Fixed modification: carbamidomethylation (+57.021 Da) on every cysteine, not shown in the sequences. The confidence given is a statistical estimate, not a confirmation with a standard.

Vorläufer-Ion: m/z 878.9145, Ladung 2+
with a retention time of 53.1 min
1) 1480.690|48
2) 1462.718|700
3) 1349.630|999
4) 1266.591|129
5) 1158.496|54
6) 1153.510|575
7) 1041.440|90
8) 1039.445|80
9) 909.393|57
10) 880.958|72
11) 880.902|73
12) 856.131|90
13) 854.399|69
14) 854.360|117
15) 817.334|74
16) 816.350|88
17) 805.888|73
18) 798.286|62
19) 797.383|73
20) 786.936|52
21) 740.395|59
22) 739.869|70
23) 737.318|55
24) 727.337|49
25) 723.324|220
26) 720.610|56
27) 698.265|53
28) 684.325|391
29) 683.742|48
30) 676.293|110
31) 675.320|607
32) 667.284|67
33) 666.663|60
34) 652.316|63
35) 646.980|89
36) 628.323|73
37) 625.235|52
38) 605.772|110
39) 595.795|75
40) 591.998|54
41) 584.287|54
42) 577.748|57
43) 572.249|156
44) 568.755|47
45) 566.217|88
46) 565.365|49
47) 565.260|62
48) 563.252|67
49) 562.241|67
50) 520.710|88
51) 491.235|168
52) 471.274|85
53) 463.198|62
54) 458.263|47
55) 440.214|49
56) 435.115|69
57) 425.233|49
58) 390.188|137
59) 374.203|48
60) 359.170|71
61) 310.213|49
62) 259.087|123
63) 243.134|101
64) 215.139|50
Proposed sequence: SHPCQIMADILTIEE [99%]
Modifications: only the fixed ones; Elemental formula: C74H121N19O26S2; Monoisotopic mass: 1755.8172 Da; Precursor mass error: -1.5 ppm; Intensity explained: 56%; Bond coverage: 7 of 14; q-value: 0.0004; Protein: Ornithine carbamoyltransferase (argF, Q9A653); Residues: 136-150; Order not fixed by the main ion series: S1-I6, I13-E15
Peak labels:
1) 1480.690|48 n/a
2) 1462.718|700 b13-H2O
3) 1349.630|999 b12-H2O
4) 1266.591|129 b11
5) 1158.496|54 n/a
6) 1153.510|575 b10
7) 1041.440|90 n/a
8) 1039.445|80 n/a
9) 909.393|57 n/a
10) 880.958|72 n/a
11) 880.902|73 n/a
12) 856.131|90 n/a
13) 854.399|69 n/a
14) 854.360|117 b7
15) 817.334|74 n/a
16) 816.350|88 n/a
17) 805.888|73 n/a
18) 798.286|62 n/a
19) 797.383|73 n/a
20) 786.936|52 n/a
21) 740.395|59 n/a
22) 739.869|70 n/a
23) 737.318|55 n/a
24) 727.337|49 n/a
25) 723.324|220 b6
26) 720.610|56 n/a
27) 698.265|53 n/a
28) 684.325|391 b12^2+
29) 683.742|48 n/a
30) 676.293|110 n/a
31) 675.320|607 b12-H2O^2+
32) 667.284|67 n/a
33) 666.663|60 n/a
34) 652.316|63 n/a
35) 646.980|89 n/a
36) 628.323|73 n/a
37) 625.235|52 n/a
38) 605.772|110 n/a
39) 595.795|75 n/a
40) 591.998|54 n/a
41) 584.287|54 n/a
42) 577.748|57 n/a
43) 572.249|156 n/a
44) 568.755|47 n/a
45) 566.217|88 n/a
46) 565.365|49 n/a
47) 565.260|62 n/a
48) 563.252|67 n/a
49) 562.241|67 n/a
50) 520.710|88 b9^2+
51) 491.235|168 y4
52) 471.274|85 n/a
53) 463.198|62 b8^2+
54) 458.263|47 n/a
55) 440.214|49 n/a
56) 435.115|69 n/a
57) 425.233|49 n/a
58) 390.188|137 y3
59) 374.203|48 n/a
60) 359.170|71 n/a
61) 310.213|49 n/a
62) 259.087|123 n/a
63) 243.134|101 int. IE
64) 215.139|50 int. LT

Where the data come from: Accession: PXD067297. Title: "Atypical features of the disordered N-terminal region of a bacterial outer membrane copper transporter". Sample from Caulobacter vibrioides NA1000. Protease for the digest: trypsin. Data acquired on timsTOF Pro.